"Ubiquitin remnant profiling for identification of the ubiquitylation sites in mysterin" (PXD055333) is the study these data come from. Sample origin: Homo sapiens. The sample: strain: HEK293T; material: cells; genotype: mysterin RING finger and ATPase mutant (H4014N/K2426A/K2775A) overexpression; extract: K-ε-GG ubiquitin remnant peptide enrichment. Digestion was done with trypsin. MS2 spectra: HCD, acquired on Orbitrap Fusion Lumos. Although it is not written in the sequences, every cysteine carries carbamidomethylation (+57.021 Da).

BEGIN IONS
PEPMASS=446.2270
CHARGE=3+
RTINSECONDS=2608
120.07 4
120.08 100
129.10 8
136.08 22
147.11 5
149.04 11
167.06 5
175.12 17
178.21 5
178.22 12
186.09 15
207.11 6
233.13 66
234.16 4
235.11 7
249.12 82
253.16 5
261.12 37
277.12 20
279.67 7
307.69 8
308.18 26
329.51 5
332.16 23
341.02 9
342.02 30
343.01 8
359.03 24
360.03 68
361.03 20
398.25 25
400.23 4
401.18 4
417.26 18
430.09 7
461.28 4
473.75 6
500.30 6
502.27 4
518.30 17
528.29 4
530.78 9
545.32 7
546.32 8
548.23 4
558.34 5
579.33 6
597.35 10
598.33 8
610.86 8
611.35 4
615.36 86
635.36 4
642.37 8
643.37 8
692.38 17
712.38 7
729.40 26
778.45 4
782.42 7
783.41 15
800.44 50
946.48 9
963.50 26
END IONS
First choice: FEPYANPTK[GG]R (99%)
Mods: a diglycine remnant of ubiquitin on K9; Molecular formula: C60H89N17O18; Monoisotopic mass: 1335.6571 Da; Matched intensity: 64%; Bonds covered: 8 of 9; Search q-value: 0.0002; Taxon: Homo sapiens; Neutral mass: 1335.659 Da; Residues the ladder does not order: F1-E2
Matched peaks: 120.08 -> immonium F, 136.08 -> immonium Y, 175.12 -> y(1), 207.11 -> internal YA-CO, 233.13 -> internal PY-CO, 235.11 -> internal YA, 249.12 -> a(2), 261.12 -> internal PY, 277.12 -> b(2), 308.18 -> y(4) 2+, 332.16 -> internal PYA, 400.23 -> y(2)-NH3, 417.26 -> y(2), 500.30 -> y(3)-H2O, 518.30 -> y(3), 530.78 -> y(8) 2+, 597.35 -> y(4)-H2O, 598.33 -> y(4)-NH3, 615.36 -> y(4), 712.38 -> y(5)-NH3, 729.40 -> y(5), 782.42 -> y(6)-H2O, 783.41 -> y(6)-NH3, 800.44 -> y(6), 946.48 -> y(7)-NH3, 963.50 -> y(7)